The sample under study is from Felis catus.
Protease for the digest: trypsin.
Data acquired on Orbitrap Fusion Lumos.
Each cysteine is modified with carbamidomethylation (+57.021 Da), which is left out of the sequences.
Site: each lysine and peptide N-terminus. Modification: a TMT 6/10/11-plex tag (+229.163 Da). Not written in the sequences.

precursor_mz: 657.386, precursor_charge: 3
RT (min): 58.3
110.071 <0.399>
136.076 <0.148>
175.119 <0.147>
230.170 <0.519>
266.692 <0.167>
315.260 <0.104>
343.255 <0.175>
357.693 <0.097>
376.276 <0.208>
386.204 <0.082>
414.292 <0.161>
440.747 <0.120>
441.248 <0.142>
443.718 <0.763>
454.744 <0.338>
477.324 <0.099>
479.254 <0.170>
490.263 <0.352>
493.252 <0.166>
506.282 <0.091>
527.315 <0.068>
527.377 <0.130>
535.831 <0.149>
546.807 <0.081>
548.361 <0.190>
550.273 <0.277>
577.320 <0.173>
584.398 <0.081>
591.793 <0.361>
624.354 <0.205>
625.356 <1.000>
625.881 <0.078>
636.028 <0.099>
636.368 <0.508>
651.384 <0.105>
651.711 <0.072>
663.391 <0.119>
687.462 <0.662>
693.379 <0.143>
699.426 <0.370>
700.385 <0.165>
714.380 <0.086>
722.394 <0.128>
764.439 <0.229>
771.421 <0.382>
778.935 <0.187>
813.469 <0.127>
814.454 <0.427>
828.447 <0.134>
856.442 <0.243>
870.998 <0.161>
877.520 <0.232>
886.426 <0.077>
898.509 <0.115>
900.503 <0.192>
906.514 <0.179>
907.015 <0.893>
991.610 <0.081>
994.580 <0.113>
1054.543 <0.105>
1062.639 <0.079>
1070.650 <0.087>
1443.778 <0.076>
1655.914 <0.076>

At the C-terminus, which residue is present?
Arginine (R)

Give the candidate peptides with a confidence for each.
LALGDNSPALQEKR
Certainty: 99%

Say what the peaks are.
- y(1), 175.119
- intact tag, 230.170
- y(2)++, 266.692
- a(1), 315.260
- b(1), 343.255
- b(2), 414.292
- y(7)-NH3++, 527.315
- b(3), 527.377
- y(7)++, 535.831
- b(4), 584.398
- y(9)++, 636.368
- precursor-H2O+++, 651.384
- precursor-NH3+++, 651.711
- b(5), 699.426
- y(11)++, 722.394
- y(12)++, 778.935
- b(6), 813.469
- y(13)++, 814.454
- b(7), 900.503
- y(7), 1070.650
- y(11), 1443.778

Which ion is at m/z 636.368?
Identity of m/z 636.368: y(9)++ - the last 9 residues (NSPALQEKR), charge 2+.